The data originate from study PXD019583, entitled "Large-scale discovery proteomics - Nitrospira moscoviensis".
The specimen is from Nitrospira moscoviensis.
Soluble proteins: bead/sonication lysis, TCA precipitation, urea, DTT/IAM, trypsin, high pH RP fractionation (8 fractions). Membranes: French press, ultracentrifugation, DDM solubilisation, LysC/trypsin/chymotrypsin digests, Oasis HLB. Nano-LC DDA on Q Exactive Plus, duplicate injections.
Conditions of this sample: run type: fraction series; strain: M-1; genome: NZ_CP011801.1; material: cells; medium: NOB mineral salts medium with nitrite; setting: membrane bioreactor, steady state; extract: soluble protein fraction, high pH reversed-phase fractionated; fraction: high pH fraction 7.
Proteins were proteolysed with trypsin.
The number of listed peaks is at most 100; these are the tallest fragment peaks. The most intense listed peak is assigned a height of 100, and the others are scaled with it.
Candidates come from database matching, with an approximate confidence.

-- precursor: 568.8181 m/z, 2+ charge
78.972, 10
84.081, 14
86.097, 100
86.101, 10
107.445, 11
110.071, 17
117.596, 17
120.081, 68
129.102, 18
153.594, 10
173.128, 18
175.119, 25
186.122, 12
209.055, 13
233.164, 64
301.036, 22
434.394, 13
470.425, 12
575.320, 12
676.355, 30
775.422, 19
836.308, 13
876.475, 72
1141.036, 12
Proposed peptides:
1) IFTVTSLAER - very strong
Mods: none
Theoretical neutral mass: 1135.6237 Da
Mass error: -1.8 ppm
Intensity explained: 64%
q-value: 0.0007
Measured neutral mass: 1135.622 Da
Order not shown by the fragments: I1-F2, S6-E9
Fragment ions: y1 (175.119), y5 (575.320), y6 (676.355), y7 (775.422), y8 (876.475), a2 (233.164), Imm-L/I (86.097), Imm-F (120.081)